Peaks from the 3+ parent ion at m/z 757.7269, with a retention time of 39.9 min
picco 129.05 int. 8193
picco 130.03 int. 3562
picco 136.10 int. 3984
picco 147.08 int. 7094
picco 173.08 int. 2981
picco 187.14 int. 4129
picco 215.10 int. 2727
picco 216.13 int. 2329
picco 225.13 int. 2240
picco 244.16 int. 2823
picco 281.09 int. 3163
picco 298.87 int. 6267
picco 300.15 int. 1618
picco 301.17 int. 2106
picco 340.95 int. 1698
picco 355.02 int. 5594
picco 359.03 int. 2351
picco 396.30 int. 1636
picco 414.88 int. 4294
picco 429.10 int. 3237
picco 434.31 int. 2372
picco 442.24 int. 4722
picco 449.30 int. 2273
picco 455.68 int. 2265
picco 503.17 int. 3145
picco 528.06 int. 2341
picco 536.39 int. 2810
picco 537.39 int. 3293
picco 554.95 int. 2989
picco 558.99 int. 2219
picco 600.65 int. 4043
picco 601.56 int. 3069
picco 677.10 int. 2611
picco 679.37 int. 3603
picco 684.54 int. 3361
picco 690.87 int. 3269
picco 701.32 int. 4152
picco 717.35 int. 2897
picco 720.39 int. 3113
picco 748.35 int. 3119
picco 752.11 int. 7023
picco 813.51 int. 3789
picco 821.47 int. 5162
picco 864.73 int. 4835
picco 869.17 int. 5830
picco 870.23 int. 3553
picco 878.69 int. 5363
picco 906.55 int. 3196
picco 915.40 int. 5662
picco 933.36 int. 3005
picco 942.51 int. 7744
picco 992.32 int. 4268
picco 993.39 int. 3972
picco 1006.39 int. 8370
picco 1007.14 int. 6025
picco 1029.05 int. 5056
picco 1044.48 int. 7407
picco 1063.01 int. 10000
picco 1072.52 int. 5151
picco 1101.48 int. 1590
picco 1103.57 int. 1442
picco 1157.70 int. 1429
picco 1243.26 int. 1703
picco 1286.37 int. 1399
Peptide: RLGDLQADSDESQRALQQLK 99%
Formula: C93H159N31O35
Mass error: -1.2 ppm
Bonds covered: 5 of 19
Precursor neutral mass: 2270.159 Da
Residues whose order the peaks leave open: R1-D4, L5-L16
Fragment annotation: y1 = 147.08, y16++ = 915.40, b4 = 442.24, b16++ = 878.69, b17++ = 942.51, b18++ = 1006.39, b19++ = 1063.01, a1 or y1-H2O = 129.05, b10++ or y9++ = 536.39, b11++ or y10++ = 600.65

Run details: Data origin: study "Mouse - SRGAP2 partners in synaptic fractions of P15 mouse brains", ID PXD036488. The sample was obtained from Mus musculus. The sample: strain: Swiss; material: brain synaptic membrane fraction; time: postnatal day 15; extract: co-immunoprecipitation, on-bead tryptic digest. The protease used was trypsin. Spectra were recorded on Orbitrap Fusion using HCD fragmentation. Fragment m/z values are accurate only to about 0.5.